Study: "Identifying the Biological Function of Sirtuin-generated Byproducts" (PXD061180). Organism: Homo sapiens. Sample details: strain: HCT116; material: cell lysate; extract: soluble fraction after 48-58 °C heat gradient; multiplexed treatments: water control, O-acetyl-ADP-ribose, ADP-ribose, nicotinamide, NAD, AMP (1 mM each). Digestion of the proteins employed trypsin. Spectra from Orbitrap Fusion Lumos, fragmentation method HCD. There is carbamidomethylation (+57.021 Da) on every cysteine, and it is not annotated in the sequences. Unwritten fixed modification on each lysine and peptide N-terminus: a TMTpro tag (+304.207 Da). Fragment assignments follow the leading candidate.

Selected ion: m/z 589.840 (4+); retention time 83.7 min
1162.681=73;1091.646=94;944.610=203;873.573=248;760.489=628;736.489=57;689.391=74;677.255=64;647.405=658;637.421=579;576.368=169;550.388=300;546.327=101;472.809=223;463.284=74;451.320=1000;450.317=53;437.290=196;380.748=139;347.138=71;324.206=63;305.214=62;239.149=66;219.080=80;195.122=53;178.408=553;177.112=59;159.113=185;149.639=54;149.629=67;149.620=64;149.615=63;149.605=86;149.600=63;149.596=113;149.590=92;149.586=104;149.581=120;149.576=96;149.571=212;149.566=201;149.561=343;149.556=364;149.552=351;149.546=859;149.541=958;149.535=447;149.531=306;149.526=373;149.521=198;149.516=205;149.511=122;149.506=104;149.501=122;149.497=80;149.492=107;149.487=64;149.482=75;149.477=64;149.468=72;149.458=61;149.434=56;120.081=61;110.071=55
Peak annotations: y1 451.320 | y2 550.388 | y3 637.421 | y4 736.489 | b2 463.284 | b3 576.368 | b4 647.405 | b5 760.489 | b6 873.573 | b7 944.610 | b8 1091.646 | b9 1162.681 | int. M(+15.99)AQ 347.138 | tag ion 305.214
Proposed sequence: SALALLAM(+15.99)AQSGDAVSVK
Assignment confidence: very high, 99%
Lower-ranked matches: none
Mods: oxidation on M8; Elemental formula: C90[13C]14H180N22[15N]4O32S; Intensity explained: 33%; Bonds covered: 12 of 17; Protein: Glutamine and serine-rich protein 1 (QSER1, Q2KHR3); Residues the ladder does not order: S1-A2, Q10-A14